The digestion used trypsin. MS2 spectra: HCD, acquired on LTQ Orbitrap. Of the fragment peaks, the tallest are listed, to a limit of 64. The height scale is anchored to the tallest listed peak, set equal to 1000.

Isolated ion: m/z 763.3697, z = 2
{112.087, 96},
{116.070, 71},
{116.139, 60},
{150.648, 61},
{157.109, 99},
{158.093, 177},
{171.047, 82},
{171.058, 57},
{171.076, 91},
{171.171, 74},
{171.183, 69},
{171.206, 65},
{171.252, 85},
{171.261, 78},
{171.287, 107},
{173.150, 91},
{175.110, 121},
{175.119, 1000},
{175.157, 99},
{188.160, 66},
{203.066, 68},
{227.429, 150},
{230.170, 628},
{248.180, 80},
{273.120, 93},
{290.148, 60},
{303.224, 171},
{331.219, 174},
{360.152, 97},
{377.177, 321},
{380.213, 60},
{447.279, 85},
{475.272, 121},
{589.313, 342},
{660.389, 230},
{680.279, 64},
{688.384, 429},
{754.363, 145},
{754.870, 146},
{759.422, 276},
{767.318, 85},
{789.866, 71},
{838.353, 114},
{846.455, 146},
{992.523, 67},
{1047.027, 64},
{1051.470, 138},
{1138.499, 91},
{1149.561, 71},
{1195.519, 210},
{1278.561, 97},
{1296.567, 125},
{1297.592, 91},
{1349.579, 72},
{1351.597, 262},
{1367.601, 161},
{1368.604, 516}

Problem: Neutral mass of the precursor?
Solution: It is 1524.725 Da, since (m/z − 1.00728) × 2 gives that value.

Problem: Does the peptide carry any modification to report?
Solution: Yes, the peptide carries a TMT 6/10/11-plex tag on the N-terminus and deamidation on N13.

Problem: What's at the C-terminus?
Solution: Arginine, i.e. R.

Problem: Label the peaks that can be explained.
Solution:
175.119 y1 +R
290.148 y2 +N(+0.98)
377.177 y3 +S
767.318 y7
838.353 y8 +A
1051.470 y11 +GGV
1138.499 y12 +S
1195.519 y13 +G
331.219 b1 +(+229.16)-T
475.272 b3 +GS
589.313 b5 +GG
688.384 b6 +V
759.422 b7 +A
846.455 b8 +S
1149.561 b11 +SSE
157.109 y1-H2O
158.093 y1-NH3
273.120 y2-NH3
360.152 y3-NH3
303.224 a1
447.279 a3
660.389 a6
754.363 p-H2O 2+
203.066 SN(+0.98) internal
112.087 Imm-R-NH3
230.170 intact tag
754.870 p-H2O 2+ isotope

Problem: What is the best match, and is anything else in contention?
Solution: (+229.16)-TGSGGVASSSESN(+0.98)R
How sure: 99%
Lower-ranked matches: none in contention

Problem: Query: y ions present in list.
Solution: y1, y2, y3, y7, y8, y11, y12 and y13.

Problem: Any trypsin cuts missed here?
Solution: Zero.